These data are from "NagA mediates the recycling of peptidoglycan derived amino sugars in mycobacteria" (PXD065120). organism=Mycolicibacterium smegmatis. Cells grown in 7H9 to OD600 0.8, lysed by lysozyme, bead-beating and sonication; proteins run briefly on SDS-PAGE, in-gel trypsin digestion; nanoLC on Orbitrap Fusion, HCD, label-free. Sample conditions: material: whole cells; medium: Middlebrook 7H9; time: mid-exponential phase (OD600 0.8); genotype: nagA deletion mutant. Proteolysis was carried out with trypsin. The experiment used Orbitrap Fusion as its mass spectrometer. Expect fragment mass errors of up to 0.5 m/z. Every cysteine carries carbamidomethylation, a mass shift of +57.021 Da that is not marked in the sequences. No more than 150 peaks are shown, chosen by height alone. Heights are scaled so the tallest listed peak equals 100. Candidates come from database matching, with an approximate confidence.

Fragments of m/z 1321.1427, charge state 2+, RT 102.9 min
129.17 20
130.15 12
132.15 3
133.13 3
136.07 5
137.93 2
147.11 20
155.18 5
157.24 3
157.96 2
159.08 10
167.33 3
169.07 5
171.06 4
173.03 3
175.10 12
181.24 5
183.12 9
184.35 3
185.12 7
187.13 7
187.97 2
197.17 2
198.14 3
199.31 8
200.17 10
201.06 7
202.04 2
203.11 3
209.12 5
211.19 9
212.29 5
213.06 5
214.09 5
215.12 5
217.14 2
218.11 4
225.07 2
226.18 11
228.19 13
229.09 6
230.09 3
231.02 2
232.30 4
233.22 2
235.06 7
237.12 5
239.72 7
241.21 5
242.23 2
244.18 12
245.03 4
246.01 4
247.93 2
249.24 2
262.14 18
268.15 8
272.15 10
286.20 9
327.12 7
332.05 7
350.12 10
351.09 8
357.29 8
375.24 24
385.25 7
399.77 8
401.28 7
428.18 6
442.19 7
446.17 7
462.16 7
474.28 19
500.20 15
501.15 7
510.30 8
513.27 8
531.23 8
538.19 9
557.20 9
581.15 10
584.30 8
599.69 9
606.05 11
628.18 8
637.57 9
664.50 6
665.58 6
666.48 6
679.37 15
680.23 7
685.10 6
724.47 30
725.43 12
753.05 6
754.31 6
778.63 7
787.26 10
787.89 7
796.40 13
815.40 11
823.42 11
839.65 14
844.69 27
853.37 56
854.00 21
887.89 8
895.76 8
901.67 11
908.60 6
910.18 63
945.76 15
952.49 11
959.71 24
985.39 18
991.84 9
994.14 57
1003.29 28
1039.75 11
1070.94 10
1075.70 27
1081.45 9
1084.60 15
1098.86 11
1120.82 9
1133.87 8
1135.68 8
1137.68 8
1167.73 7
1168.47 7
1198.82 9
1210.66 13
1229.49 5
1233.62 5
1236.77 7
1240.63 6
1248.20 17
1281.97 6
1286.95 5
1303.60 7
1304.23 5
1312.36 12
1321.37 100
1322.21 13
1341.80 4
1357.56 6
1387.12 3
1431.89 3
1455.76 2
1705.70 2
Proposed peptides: {"IATDEERHEEFFSNLVSYVLDK": "99%"}
Precursor mass error: +0.0 ppm
Cleavages seen: 17 of 21
Species: Mycolicibacterium smegmatis
Neutral mass: 2640.271 Da
Matched peaks: 147.11 (y1+), 262.14 (y2+), 375.24 (y3+), 474.28 (y4+), 724.47 (y6+), 823.42 (y7+), 1137.68 (y10+), 1431.89 (y12+), 185.12 (b2+), 286.20 (b3+), 401.28 (b4+), 815.40 (b7+), 952.49 (b8+), 1081.45 (b9+), 1210.66 (b10+), 1357.56 (b11+), 1705.70 (b14+), 853.37 (b14++), 910.18 (b15++), 959.71 (b16++), 1003.29 (b17++), 129.17 (y1-H2O+), 268.15 (b3-H2O+), 157.24 (a2+), 1312.36 (precursor-H2O++), 136.07 (immonium Y), 725.43 (y6+ isotope)